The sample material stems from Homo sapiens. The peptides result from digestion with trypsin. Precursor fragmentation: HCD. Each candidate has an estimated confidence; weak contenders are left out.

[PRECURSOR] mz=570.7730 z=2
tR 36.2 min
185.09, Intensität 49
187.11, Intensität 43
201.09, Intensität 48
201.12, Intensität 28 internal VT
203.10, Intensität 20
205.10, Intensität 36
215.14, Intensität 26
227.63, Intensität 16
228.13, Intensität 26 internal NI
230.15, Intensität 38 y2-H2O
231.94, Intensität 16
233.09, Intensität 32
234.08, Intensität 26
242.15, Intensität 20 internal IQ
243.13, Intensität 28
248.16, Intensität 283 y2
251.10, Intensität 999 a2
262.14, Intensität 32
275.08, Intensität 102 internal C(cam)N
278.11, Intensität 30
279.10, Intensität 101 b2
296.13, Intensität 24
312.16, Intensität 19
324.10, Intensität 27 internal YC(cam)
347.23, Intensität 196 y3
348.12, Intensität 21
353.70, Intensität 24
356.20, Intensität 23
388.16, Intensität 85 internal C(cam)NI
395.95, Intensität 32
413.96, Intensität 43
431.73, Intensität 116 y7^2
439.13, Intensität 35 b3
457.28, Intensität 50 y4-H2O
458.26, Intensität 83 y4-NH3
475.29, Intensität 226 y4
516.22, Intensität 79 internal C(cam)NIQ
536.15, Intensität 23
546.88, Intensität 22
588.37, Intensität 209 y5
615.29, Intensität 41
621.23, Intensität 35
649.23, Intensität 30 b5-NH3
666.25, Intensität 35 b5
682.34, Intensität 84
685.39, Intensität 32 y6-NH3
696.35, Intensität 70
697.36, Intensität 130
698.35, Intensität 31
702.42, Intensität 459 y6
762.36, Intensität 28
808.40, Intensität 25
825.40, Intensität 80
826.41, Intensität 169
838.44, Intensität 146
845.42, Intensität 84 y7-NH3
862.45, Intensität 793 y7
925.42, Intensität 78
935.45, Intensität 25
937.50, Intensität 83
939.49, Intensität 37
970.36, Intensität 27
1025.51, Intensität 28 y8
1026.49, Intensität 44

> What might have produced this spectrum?
N(deam)YC(cam)NIQVTK
How sure: almost certain, 99%

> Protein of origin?
Coatomer subunit delta (ARCN1, P48444), residues 477 to 485.

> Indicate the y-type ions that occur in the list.
y2, y3, y4, y5, y6, y7 and y8.

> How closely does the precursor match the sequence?
m/z calculated: 570.7713. Resulting error: +2.9 ppm.

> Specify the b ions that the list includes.
b2, b3 and b5.